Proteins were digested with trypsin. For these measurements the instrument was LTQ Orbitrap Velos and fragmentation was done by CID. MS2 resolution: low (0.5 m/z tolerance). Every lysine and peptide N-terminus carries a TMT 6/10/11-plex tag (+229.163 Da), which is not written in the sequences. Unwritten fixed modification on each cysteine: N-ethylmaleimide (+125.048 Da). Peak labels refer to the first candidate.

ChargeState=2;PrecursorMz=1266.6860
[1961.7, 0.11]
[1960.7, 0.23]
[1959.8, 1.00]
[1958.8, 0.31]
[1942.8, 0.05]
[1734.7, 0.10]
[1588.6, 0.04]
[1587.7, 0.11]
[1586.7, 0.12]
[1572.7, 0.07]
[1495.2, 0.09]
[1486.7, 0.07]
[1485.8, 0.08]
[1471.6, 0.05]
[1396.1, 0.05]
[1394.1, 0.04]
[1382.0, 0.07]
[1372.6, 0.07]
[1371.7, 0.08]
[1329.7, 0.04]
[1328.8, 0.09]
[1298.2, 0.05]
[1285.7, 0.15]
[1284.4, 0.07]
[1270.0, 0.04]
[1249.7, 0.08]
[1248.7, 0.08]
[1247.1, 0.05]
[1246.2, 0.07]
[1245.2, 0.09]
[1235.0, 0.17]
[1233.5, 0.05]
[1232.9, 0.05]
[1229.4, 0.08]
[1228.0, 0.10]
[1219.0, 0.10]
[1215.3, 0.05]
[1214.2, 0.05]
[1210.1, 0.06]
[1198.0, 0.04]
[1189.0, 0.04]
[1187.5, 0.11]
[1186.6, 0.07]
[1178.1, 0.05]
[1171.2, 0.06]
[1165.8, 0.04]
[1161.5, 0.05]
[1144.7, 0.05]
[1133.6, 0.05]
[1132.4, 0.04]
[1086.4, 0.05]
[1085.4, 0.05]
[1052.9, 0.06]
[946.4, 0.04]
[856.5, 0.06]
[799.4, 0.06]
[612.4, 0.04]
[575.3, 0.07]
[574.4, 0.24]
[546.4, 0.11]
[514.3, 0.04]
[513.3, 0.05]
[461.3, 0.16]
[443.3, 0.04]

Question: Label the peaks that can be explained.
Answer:
y5 513.3
y6 612.4
y8 856.5
y11 1187.5
y13 1371.7
y14 1485.8
y15 1586.7
y18 1958.8
b3 461.3
b4 574.4
b6 799.4
b7 946.4
b9 1161.5
b10 1248.7
b3-H2O 443.3
b9-NH3 1144.7
b11-NH3 1328.8
a4 546.4
a9 1133.6
b4 M+1 575.3
b11-NH3 M+1 1329.7
y13 M+1 1372.6
y14 M+1 1486.7
y15 M+1 1587.7

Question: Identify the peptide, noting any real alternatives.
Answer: GSSIPQFTNSPTMVIMVGLPAR [confident, 99%]

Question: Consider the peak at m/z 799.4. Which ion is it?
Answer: m/z 799.4 is due to b6, that is, the first 6 residues (GSSIPQ), charge 1+.

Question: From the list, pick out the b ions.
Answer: b3, b4, b6, b7, b9 and b10.